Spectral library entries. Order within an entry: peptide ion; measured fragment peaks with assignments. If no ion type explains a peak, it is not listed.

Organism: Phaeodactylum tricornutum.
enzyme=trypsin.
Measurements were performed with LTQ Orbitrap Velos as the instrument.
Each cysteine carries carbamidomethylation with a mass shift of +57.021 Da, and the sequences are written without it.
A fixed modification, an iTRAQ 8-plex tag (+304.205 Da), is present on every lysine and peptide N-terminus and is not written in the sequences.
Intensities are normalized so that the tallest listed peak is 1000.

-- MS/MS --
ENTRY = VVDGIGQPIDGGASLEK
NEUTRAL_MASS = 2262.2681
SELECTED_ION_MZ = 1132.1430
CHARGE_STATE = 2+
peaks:
186.087 : 49 = GQ internal; 305.210 : 265 = intact tag; 326.171 : 82 = PID internal; 376.284 : 180 = a1+; 404.278 : 1000 = b1+; 451.316 : 260 = y1+;
475.356 : 75 = a2+; 503.346 : 417 = b2+; 580.354 : 118 = y2+; 618.373 : 463 = b3+; 675.397 : 123 = b4+; 693.440 : 58 = y3+;
780.471 : 63 = y4+; 788.474 : 78 = b5+; 845.506 : 54 = b6+; 908.537 : 38 = y6+; 945.561 : 43 = a7+; 965.549 : 165 = y7+;
973.559 : 256 = b7+; 1290.709 : 134 = y10+
Assignment confidence: 0.99

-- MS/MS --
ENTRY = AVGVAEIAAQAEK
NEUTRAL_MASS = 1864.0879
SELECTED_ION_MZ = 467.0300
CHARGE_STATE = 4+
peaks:
101.071 : 75 = imm(Q); 102.055 : 78 = imm(E); 376.247 : 173 = b1+; 451.314 : 1000 = y1+; 475.314 : 77 = b2+; 532.334 : 214 = b3+;
580.354 : 206 = y2+; 651.394 : 187 = y3+; 831.482 : 139 = b6+
Assignment confidence: 0.99

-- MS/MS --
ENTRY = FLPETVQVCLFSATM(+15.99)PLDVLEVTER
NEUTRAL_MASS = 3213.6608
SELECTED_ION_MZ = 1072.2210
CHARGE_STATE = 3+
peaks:
133.043 : 110 = imm(C(cam)); 175.119 : 225 = y1+; 274.124 : 86 = CL internal; 405.207 : 125 = y3+; 452.276 : 227 = b1+; 504.282 : 97 = y4+;
555.273 : 82 = PETVQ internal; 565.364 : 531 = b2+; 585.822 : 97 = y10++; 633.319 : 85 = y5+; 746.410 : 185 = y6+; 791.460 : 96 = b4+;
845.467 : 171 = y7+; 892.502 : 192 = b5+; 960.494 : 130 = y8+; 991.572 : 300 = b6+; 1119.630 : 392 = b7+; 1170.638 : 1000 = y10+;
1218.701 : 253 = b8+; 1268.135 : 112 = y22-H2O++; 1299.652 : 77 = y11-H2O+; 1317.669 : 123 = y11+; 1354.713 : 225 = y12-CH4SO+; 1378.750 : 97 = b9+;
1418.714 : 140 = y12+; 1425.751 : 74 = y13-CH4SO+; 1491.799 : 150 = b10+
Assignment confidence: 0.99

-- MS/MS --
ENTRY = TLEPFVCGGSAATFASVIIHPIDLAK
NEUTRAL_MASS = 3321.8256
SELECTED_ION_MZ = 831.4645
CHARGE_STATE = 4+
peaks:
133.043 : 223 = imm(C(cam)); 245.129 : 82 = PF internal; 275.080 : 151 = CGG internal; 362.112 : 62 = CGGS internal; 519.342 : 124 = b2+; 540.330 : 76 = y7-H2O++;
549.336 : 103 = y7++; 635.442 : 76 = y3+; 648.385 : 1000 = b3+; 662.417 : 83 = y9++; 711.950 : 113 = y10++; 755.468 : 261 = y11++;
790.986 : 338 = y12++; 864.520 : 381 = y13++; 892.505 : 701 = b5+; 915.044 : 463 = y14++; 915.544 : 579 = y14++ 13C; 950.561 : 465 = y15++;
960.598 : 611 = y6+; 963.580 : 51 = a6+; 986.084 : 178 = y16++; 991.573 : 852 = b6+; 1029.589 : 86 = y17++; 1058.109 : 126 = y18++;
1077.607 : 87 = y19-H2O++; 1086.619 : 392 = y19++; 1097.659 : 342 = y7+; 1151.600 : 156 = b7+; 1166.631 : 297 = y20++; 1208.625 : 69 = b8+;
1210.753 : 132 = y8+; 1323.829 : 92 = y9+
Assignment confidence: 0.99

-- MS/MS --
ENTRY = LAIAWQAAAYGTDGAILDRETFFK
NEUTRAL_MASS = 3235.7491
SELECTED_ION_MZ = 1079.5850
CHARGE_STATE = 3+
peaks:
159.092 : 125 = imm(W); 386.180 : 79 = AWQ internal; 390.298 : 114 = a1+; 418.293 : 1000 = b1+; 451.314 : 282 = y1+; 489.331 : 797 = b2+;
566.326 : 258 = y6++; 574.418 : 142 = a3+; 602.413 : 659 = b3+; 673.451 : 625 = b4+; 800.951 : 410 = y11++; 859.533 : 190 = b5+;
937.513 : 83 = y14++; 987.596 : 180 = b6+; 1054.551 : 183 = y16++; 1058.638 : 200 = b7+; 1073.579 : 81 = prec-H2O+++; 1090.067 : 120 = y17++;
1125.582 : 222 = y18++; 1129.663 : 190 = b8+; 1131.661 : 96 = y6+; 1189.619 : 169 = y19++; 1200.702 : 117 = b9+; 1282.657 : 227 = y20++;
1318.175 : 418 = y21++; 1374.719 : 210 = y22++; 1410.242 : 300 = y23++; 1600.899 : 146 = y11+; 1636.836 : 86 = b13+
Assignment confidence: 0.99